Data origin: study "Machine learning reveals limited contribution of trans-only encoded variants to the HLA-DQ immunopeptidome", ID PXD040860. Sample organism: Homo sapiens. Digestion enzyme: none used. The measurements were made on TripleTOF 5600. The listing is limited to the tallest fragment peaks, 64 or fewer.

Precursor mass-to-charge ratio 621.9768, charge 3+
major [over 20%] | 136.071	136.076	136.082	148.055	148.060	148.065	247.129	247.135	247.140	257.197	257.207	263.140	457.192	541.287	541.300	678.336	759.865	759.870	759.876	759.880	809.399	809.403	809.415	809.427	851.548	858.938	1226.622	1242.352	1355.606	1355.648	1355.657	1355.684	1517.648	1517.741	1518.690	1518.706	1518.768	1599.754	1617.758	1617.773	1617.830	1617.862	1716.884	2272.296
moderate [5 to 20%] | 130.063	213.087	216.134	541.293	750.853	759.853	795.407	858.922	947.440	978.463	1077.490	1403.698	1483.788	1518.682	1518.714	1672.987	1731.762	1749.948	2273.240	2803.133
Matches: {"DPSKIKWGDAGAEYVVE": 0.90}
Monoisotopic mass: 1862.9050 Da; Precursor error: +1.9 ppm; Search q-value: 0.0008; Source protein: Glyceraldehyde-3-phosphate dehydrogenase (GAPDH, P04406); Location: 81-97; Precursor neutral mass: 1862.909 Da; Stretches of unproven order: D1-P2, S3-I5, K6-A12
Ions assigned:
mz,ion
148.060,y1 +E
247.129,y2 +V
213.087,b2 +DP
541.300,b5 +SKI
1226.622,b12
1355.657,b13 +E
678.336,b13 2+
1518.714,b14 +Y
759.865,b14 2+
1617.773,b15 +V
809.399,b15 2+
1716.884,b16 +V
858.938,b16 2+
750.853,b14-H2O 2+
1599.754,b15-H2O
136.076,immonium Y